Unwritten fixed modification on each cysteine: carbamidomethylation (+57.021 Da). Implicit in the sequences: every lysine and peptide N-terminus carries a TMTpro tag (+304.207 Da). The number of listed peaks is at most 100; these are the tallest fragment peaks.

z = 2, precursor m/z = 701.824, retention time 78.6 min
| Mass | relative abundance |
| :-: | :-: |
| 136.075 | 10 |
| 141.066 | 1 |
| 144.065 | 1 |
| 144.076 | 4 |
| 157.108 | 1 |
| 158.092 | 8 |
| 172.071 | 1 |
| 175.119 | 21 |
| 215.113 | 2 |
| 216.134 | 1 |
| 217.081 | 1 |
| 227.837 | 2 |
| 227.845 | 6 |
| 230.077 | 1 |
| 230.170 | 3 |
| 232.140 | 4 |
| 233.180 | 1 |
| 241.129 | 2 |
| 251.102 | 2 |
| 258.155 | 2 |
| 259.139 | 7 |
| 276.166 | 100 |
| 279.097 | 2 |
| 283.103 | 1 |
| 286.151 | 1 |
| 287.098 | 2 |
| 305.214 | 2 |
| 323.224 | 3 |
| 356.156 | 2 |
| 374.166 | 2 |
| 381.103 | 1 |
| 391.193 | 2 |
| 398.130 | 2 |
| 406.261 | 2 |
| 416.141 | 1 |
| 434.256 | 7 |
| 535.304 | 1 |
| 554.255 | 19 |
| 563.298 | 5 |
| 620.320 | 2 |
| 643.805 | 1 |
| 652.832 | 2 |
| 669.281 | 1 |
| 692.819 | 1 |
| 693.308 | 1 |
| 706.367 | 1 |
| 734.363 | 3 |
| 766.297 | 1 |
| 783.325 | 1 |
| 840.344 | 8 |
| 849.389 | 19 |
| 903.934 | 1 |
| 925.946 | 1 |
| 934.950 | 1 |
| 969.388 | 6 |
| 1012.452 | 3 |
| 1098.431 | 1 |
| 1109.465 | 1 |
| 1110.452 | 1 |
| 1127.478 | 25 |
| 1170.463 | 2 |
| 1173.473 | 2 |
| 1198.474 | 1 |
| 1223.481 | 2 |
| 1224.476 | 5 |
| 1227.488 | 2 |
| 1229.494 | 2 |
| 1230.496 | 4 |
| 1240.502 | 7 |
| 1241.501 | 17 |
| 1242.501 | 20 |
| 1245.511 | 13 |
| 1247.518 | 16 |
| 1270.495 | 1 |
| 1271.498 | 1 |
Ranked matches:
- EEGNDYDTR	99%
Chemical formula: C51[13C]7H88N14[15N]2O24
Intensity explained: 67%
Protein match: YTH domain-containing protein 1 (YTHDC1, Q96MU7)
Taxon: Homo sapiens
Neutral mass: 1401.633 Da
Fragment ions:
175.12 y1 +R
276.17 y2 +T
391.19 y3 +D
554.26 y4 +Y
669.28 y5 +D
783.33 y6 +N
840.34 y7 +G
969.39 y8 +E
434.26 b1 +E
563.30 b2 +E
620.32 b3 +G
734.36 b4 +N
849.39 b5 +D
1012.45 b6 +Y
1127.48 b7 +D
157.11 y1-H2O
158.09 y1-NH3
258.16 y2-H2O
259.14 y2-NH3
374.17 y3-NH3
766.30 y6-NH3
1109.47 b7-H2O
1110.45 b7-NH3
406.26 a1
535.30 a2
706.37 a4
692.82 precursor-H2O^2+
693.31 precursor-NH3^2+
144.08 internal-GN-CO
172.07 internal-GN
217.08 internal-DT
230.08 internal-ND
251.10 internal-DY-CO
279.10 internal-DY
287.10 internal-GND
416.14 internal-EGND
136.08 imm. Y
305.21 whole tag

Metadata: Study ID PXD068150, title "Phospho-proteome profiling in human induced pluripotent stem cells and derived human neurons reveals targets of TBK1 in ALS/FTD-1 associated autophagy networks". Sample: Homo sapiens. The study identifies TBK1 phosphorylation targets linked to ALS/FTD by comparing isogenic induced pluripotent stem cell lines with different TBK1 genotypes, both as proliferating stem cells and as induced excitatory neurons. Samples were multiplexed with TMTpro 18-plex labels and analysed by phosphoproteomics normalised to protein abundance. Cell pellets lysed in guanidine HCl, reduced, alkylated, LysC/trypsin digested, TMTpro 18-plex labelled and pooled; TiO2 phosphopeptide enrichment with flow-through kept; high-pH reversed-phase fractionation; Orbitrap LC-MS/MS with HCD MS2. Conditions of this sample: method: TMTpro 18-plex, Orbitrap HCD MS2. Digestion protease: trypsin. Dissociation method: HCD.